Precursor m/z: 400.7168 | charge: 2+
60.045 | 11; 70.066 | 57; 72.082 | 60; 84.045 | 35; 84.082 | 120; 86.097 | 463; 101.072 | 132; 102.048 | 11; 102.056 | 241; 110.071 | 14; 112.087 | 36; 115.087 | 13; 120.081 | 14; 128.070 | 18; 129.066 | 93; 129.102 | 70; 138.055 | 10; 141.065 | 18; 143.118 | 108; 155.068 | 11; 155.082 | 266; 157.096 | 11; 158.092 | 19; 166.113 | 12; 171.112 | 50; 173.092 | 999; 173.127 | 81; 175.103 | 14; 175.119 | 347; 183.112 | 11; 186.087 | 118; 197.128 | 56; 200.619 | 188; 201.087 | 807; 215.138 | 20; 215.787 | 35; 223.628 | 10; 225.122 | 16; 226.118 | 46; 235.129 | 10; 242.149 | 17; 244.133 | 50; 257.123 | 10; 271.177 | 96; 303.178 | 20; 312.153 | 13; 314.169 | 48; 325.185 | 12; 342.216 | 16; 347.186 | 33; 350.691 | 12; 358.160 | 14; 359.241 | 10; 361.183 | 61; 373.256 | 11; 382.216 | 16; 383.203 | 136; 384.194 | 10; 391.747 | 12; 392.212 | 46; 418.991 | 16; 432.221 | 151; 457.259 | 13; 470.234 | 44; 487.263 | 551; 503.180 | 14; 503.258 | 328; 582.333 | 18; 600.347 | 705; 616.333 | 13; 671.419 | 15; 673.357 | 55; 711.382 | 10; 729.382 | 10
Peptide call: AELSPQR - 0.99
Bonds covered: 4 of 6; Protein match: Peptide methionine sulfoxide reductase MsrB (msrB, Q0RJ96); Position in protein: 29-35; Organism: Frankia alni; Stretches of unproven order: A1-E2, S4-P5
Matched peaks:
imm. S: 60.045
imm. P: 70.066
imm. E-H2O: 84.045
imm. L/I: 86.097
imm. Q: 101.072
imm. E: 102.056
imm. R-NH3: 112.087
y1-NH3: 158.092
a2: 173.092
y1: 175.119
b2: 201.087
PQ internal: 226.118
y4-H2O(2+): 235.129
y4(2+): 244.133
y2: 303.178
b3: 314.169
y3-NH3: 383.203
y4-NH3: 470.234
y4: 487.263
y5-H2O: 582.333
y5: 600.347
y6-H2O: 711.382

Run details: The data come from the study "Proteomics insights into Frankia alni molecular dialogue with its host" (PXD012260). Source species: Frankia alni ACN14a. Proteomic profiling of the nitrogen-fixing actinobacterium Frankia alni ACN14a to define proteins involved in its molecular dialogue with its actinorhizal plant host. The sample: strain: ACN14a. Protein digestion was performed with trypsin. Measured on Q Exactive.